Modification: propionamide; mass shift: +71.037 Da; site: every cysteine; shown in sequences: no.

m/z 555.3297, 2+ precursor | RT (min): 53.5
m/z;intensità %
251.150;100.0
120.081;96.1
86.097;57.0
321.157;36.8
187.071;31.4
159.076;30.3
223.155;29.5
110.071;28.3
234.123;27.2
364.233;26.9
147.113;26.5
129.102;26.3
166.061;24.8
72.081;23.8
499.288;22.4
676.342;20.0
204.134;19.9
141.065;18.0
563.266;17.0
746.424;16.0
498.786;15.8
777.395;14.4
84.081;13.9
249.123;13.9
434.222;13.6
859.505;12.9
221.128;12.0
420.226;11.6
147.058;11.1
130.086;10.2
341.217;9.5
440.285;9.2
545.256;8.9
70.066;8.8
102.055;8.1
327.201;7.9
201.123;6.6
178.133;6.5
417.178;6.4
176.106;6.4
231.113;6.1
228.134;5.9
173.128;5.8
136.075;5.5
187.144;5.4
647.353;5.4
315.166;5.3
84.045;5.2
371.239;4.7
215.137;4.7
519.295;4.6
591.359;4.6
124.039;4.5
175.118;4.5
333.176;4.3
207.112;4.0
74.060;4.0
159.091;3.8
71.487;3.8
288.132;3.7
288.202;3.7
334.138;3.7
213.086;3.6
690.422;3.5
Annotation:
* 147.113 = y1 +K
* 321.157 = y2 +C
* 420.226 = y3 +V
* 519.295 = y4 +V
* 647.353 = y5 +Q
* 746.424 = y6 +V
* 859.505 = y7 +I
* 498.786 = y8++ +H
* 251.150 = b2 +LH
* 364.233 = b3 +I
* 591.359 = b5 +VQ
* 690.422 = b6 +V
* 129.102 = y1-H2O
* 130.086 = y1-NH3
* 223.155 = a2
* 228.134 = int(VQ)
* 327.201 = int(VQV)
* 341.217 = int(IVQ)
* 440.285 = int(IVQV)
* 72.081 = immonium V
* 84.045 = immonium Q-NH3
* 84.081 = immonium K-NH3
* 86.097 = immonium L/I
* 110.071 = immonium H
Assignment: LHIVQVVCK (99%)
Modified residues: only the fixed ones | Elemental formula: C50H88N14O12S | Calculated mass: 1108.6427 Da | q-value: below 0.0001 | Source protein: Chloride intracellular channel protein 1 (CLIC1, O00299) | Protein positions: 184-192 | Taxon: Homo sapiens
Apparently also in the isolation window: GEFTIETEGK [z=2] - b2 187.071, y2 204.134, y3 333.176, b3 334.138, y4 434.222, y5 563.266, y7 777.395

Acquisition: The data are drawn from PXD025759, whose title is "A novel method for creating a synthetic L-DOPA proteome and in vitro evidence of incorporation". Sampled organism(s): Homo sapiens. Recorded for this sample: strain: SH-SY5Y; material: cell lysate tryptic digest (pooled, untreated cells); treatment: none (unconverted control digest); dose: none. Proteolysis: trypsin. Note that the instrument was Q Exactive.